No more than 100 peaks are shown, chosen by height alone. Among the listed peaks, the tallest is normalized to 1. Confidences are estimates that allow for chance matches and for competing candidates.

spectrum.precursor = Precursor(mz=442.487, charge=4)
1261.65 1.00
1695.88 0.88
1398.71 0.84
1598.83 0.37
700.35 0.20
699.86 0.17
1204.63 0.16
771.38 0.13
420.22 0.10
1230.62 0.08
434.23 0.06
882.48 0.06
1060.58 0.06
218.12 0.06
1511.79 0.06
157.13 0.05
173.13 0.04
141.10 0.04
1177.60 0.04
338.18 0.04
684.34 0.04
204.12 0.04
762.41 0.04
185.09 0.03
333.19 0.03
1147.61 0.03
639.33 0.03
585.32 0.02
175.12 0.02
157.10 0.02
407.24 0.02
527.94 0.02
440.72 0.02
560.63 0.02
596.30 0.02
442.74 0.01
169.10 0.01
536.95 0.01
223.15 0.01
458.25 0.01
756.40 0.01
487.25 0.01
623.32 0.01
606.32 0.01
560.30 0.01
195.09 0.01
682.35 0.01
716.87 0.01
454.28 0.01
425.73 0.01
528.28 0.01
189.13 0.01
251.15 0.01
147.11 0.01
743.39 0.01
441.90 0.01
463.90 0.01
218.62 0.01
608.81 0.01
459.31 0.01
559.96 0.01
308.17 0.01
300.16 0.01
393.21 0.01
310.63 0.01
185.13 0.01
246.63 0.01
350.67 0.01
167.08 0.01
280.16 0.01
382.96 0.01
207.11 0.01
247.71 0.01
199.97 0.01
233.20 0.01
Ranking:
1) APVTGYVRFLNEWSK, 90%
Formula: C83H123N21O22 | Bonds covered: 4 of 14 | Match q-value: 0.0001 | Neutral mass: 1765.919 Da
Peak identities: a2 = 141.10 | y1 = 147.11 | b2 = 169.10 | y11^2 = 699.86 | y11 = 1398.71 | y13 = 1598.83 | y14 = 1695.88

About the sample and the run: Species of origin: Homo sapiens. Sample conditions: strain: HCT116; material: cells; treatment: doxorubicin and biotin; dose: doxorubicin 1 µM; biotin 50 µM; time: 24 h; medium: McCoy's 5A with dialyzed FBS; extract: streptavidin enrichment of biotinylated proteins. Digestion was done with trypsin. Data were collected on Q Exactive. These are deconvoluted peaks, so an ion of higher charge, the precursor included, can appear at its 1+ m/z.